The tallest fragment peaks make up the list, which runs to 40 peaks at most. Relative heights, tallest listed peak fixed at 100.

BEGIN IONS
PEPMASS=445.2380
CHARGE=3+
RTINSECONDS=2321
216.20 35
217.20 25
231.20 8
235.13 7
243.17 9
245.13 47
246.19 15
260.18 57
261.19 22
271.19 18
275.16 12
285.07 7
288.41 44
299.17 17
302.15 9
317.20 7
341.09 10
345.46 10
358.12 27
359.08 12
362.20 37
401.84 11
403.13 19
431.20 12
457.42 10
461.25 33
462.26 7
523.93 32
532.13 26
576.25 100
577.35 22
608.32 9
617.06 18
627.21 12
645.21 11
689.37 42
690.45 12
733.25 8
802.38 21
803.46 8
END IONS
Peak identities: 275.16 y2; 362.20 y3; 461.25 y4; 231.20 y4^2; 576.25 y5; 288.41 y5^2; 689.37 y6; 345.46 y6^2; 802.38 y7; 401.84 y7^2; 523.93 y9^2; 617.06 y10^2; 403.13 b3; 532.13 b4; 645.21 b5; 457.42 y8-H2O^2; 627.21 b5-H2O; 260.18 a2; 462.26 y4 isotope; 577.35 y5 isotope; 690.45 y6 isotope; 803.46 y7 isotope
Candidate sequences:
1) TWDELIDVSKK, confident, 99%
Modified residues: none | Monoisotopic mass: 1332.6925 Da | Precursor error: -0.3 ppm | Backbone bonds with an ion: 9 of 10 | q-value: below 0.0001 | Species: Bacillus subtilis | Observed mass: 1332.692 Da

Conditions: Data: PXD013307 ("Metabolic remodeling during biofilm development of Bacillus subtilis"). Organism of origin: Bacillus subtilis subsp. subtilis NCIB 3610 = ATCC 6051 = DSM 10. Sample details: strain: NCIB 3610; material: pellicle biofilm cells; time: 28 h. The protein sample was treated with trypsin for digestion. Method used for fragmentation: HCD. Fragment m/z values are accurate only to about 0.5.